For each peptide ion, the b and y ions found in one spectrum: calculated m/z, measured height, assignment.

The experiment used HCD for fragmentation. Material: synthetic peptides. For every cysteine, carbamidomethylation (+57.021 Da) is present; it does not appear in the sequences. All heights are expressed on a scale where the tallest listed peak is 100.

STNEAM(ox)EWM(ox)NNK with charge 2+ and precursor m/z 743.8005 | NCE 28
147.113 13 y1
189.087 23 b2
261.156 21 y2
303.130 15 b3
375.199 43 y3
432.173 37 b4
492.699 5 y7++
503.210 19 b5
522.234 54 y4
528.218 7 y8++
592.739 1 y9++
649.761 32 y10++
650.245 27 b6
700.284 4 y11++
708.313 69 y5
779.288 13 b7
837.356 66 y6
965.367 5 b8
984.391 80 y7
1055.428 100 y8
1112.402 6 b9
1184.471 28 y9
1226.445 1 b10
1298.514 15 y10

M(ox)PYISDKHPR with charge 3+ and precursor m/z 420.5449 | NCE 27
136.589 1 y2++
175.119 15 y1
205.119 45 y3++
245.095 9 b2
269.166 55 y4++
272.172 92 y2
326.680 6 y5++
370.196 70 y6++
408.159 8 b3
409.231 72 y3
426.202 1 b7++
426.738 80 y7++
508.270 55 y8++
521.243 6 b4
537.326 16 y4
556.796 100 y9++
652.353 8 y5
723.302 7 b6
739.385 33 y6
851.397 1 b7
852.469 14 y7
1015.532 4 y8

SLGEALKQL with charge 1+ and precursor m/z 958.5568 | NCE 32
201.123 20 b2
258.145 11 b3
260.160 25 y2
387.187 23 b4
388.255 92 y3
458.225 80 b5
501.340 21 y4
571.309 41 b6
572.377 18 y5
699.404 18 b7
758.441 11 y7
827.462 100 b8